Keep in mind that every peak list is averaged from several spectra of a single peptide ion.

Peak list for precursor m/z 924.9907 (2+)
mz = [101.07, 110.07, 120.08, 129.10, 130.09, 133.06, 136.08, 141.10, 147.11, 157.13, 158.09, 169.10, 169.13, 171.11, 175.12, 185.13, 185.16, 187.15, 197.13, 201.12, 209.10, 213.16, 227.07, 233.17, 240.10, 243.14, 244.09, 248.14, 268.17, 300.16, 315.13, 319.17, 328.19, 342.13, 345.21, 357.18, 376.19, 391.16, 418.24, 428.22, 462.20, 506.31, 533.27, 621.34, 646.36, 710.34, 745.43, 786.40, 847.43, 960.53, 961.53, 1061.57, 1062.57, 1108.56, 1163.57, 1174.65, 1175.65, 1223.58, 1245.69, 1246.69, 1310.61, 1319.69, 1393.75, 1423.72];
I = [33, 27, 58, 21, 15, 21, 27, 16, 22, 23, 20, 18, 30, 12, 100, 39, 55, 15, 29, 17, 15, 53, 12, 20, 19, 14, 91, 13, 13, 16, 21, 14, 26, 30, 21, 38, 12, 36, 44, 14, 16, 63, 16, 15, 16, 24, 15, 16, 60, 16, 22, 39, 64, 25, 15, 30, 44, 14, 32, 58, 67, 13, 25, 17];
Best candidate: VLDQF(+0.98)AITLPEDLFAR
Match confidence: 99%
Modifications: deamidation on F5
Chemical formula: C86H133N19O26
Calculated monoisotopic mass: 1847.9669 Da
Share of listed intensity explained: 41%
Ions assigned:
y1: 175.12
y4: 506.31
y5: 621.34
y7: 847.43
y8: 960.53
y9: 1061.57
y10: 1174.65
y11: 1245.69
y12: 1393.75
b2: 213.16
b3: 328.19
y1-NH3: 158.09
y3-NH3: 376.19
a2: 185.16
internal PED: 342.13
internal LDQ: 357.18
Imm-Q: 101.07
Imm-F: 120.08
y10 13C: 1175.65

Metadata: The biological material was derived from Escherichia coli. Fragmentation was done with HCD.